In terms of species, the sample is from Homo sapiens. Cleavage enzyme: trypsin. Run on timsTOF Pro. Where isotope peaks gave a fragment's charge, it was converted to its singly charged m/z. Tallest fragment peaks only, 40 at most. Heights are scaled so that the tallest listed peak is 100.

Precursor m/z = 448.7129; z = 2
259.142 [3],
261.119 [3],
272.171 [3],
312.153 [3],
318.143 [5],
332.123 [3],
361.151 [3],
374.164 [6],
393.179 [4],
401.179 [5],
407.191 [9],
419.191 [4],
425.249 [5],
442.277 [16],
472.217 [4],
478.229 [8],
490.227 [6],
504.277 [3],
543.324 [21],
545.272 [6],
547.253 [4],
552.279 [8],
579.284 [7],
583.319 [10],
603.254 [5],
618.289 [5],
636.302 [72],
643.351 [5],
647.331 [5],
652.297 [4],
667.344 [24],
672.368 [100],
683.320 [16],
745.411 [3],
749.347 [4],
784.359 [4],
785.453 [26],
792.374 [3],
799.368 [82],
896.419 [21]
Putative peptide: PYGTAMEK
Match probability: 0.99
Mods: none; Precursor mass error: +0.3 ppm; Intensity explained: 46%; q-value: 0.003; Protein: Integrin alpha-5 (ITGA5, P08648); Organism: Homo sapiens; Observed mass: 895.411 Da
Identified fragments: 799.368 [y(7)]; 636.302 [y(6)]; 896.419 [prec]; 407.191 [y(3)]; 478.229 [y(4)]; 579.284 [y(5)]; 490.227 [b(5)]; 401.179 [b(4)-H2O]; 603.254 [b(6)-H2O]; 618.289 [y(6)-H2O]; 318.143 [b(3)]; 472.217 [b(5)-H2O]; 419.191 [b(4)]; 261.119 [b(2)]; 361.151 [int(GTAM)]; 332.123 [int(AME)]